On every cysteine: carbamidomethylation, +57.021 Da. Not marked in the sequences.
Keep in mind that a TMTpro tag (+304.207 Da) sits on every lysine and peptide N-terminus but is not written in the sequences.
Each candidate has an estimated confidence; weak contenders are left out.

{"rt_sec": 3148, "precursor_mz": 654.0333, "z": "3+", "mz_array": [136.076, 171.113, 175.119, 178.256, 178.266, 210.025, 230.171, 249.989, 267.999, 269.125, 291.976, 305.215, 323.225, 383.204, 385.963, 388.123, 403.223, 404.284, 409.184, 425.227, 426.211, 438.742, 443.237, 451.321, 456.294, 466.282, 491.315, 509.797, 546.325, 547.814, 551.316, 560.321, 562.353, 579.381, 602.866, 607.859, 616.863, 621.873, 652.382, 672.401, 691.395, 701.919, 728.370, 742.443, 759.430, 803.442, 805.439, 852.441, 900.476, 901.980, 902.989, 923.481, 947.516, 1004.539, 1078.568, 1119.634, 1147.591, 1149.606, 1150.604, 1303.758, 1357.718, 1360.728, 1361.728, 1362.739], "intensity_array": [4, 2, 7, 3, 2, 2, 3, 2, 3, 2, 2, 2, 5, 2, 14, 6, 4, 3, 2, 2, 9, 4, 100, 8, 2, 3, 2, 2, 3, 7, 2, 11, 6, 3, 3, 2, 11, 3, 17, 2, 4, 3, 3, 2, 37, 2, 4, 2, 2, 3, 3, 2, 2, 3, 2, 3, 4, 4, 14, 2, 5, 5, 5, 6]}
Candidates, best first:
#1 VRELESTIAVDPGNR, probability 99%
Mods: only the fixed ones
Molecular formula: C77[13C]7H143N23[15N]2O28
Calculated monoisotopic mass: 1959.0710 Da
Error: +3.6 ppm
Bond coverage: 9 of 14
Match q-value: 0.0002
Protein's organism: Mus musculus
Explained peaks:
int(AV) 171.113
y(1) 175.119
int(PGN) 269.125
tag ion 305.215
b(1) 404.284
y(4)-H2O 425.227
y(4)-NH3 426.211
y(4) 443.237
b(5) 2+ 466.282
b(6) 2+ 509.797
b(7)-H2O 2+ 551.316
b(7) 2+ 560.321
b(8)-H2O 2+ 607.859
b(8) 2+ 616.863
b(9) 2+ 652.382
b(3)-NH3 672.401
b(10) 2+ 701.919
y(7) 728.370
b(11) 2+ 759.430
b(7) 1119.634
b(9) 1303.758

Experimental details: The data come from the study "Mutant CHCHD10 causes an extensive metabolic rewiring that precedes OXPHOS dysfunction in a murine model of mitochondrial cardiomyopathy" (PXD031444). Biological source: Mus musculus. Sample details: material: heart. The enzyme used for digestion was trypsin. Fragment spectra were generated by HCD and measured on Orbitrap Fusion Lumos.